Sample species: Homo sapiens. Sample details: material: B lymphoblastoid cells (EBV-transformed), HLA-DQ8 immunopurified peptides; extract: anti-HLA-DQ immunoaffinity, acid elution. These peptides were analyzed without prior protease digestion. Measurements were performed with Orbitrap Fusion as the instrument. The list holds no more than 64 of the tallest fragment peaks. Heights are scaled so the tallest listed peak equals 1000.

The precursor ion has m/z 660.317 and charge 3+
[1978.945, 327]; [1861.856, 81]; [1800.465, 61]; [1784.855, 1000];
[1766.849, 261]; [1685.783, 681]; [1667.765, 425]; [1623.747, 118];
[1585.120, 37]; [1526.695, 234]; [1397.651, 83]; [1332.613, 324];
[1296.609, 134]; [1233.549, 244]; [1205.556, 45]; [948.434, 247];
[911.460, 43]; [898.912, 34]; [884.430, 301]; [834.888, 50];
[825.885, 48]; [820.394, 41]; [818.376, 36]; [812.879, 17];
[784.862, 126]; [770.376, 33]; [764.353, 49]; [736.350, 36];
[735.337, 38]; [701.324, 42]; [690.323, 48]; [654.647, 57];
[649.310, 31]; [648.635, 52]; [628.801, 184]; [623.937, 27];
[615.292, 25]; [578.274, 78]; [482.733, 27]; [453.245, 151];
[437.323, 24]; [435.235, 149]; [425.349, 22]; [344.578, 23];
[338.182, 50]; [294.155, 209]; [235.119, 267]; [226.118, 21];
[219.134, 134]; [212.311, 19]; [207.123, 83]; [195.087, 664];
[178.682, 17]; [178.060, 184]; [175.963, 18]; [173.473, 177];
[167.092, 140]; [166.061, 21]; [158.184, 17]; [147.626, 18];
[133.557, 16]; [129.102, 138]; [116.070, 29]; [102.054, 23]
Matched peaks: y2 +TV at 219.134, y4 +PH at 453.245, y11^2+ at 615.292, y15 at 1685.783, y16 +V at 1784.855, b2 +GH at 195.087, b3 +V at 294.155, b9^2+ at 482.733, b12 +FGQ at 1296.609, b13 +T at 1397.651, b14 +E at 1526.695, b15 +P at 1623.747, b17 +HT at 1861.856, y3-18 at 338.182, y4-18 at 435.235, y15-18 at 1667.765, y15-17^2+ at 834.888, y16-18 at 1766.849, b13-18^2+ at 690.323, a2 at 167.092, precursor-17^3+ at 654.647, precursor at 1978.945, PH-28 internal at 207.123, PH internal at 235.119, imm. E at 102.054
Possible peptides:
#1 GHVGQDRVDFGQTEPHTV (prob. 99%)
PTMs: none
Elemental formula: C84H127N27O29
Bond coverage: 10 of 17
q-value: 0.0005
From protein: Semaphorin-7A (SEMA7A, O75326)
Location: 60-77
Order not fixed by the main ion series: G1-H2, G4-R7, V8-D9, F10-Q12